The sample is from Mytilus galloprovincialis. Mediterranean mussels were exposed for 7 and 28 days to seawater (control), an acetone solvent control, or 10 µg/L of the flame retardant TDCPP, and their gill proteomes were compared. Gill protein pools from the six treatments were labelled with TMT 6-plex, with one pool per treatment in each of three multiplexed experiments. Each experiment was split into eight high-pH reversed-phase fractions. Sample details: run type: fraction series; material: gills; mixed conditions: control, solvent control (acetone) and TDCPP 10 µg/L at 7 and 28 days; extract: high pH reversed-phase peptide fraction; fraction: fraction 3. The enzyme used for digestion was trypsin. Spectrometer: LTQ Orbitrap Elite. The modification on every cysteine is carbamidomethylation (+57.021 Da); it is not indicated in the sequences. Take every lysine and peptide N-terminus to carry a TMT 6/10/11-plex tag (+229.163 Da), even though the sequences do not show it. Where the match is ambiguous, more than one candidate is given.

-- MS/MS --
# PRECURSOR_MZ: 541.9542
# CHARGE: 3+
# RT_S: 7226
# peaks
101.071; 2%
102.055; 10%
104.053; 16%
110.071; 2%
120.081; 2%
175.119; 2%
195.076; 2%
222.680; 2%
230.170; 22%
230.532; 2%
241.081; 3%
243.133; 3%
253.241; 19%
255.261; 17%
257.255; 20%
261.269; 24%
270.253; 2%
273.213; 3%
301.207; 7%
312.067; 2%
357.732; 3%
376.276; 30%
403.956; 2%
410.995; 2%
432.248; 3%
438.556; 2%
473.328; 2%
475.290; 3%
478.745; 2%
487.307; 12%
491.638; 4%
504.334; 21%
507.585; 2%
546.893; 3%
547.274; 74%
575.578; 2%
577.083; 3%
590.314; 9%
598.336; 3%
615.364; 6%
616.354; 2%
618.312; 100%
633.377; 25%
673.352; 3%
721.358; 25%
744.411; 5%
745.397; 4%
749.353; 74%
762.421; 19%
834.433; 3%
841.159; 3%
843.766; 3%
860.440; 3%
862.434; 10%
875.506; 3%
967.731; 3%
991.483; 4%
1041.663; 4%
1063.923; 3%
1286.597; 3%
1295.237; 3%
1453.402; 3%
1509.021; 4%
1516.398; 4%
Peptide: AMDAMLEEQK 0.99
Calculated monoisotopic mass: 1622.8414 Da
Protein's organism: Mytilus galloprovincialis
Observed mass: 1622.841 Da
Fragment assignments: imm. Q = 101.071, imm. E = 102.055, imm. M = 104.053, whole tag = 230.170, int LE = 243.133, a1 = 273.213, b1 = 301.207, y1 = 376.276, b2 = 432.248, y2-NH3 = 487.307, y2 = 504.334, b3 = 547.274, a4 = 590.314, y3-H2O = 615.364, y3-NH3 = 616.354, b4 = 618.312, y3 = 633.377, a5 = 721.358, y4-H2O = 744.411, y4-NH3 = 745.397, b5 = 749.353, y4 = 762.421, b6 = 862.434, y5 = 875.506, b7 = 991.483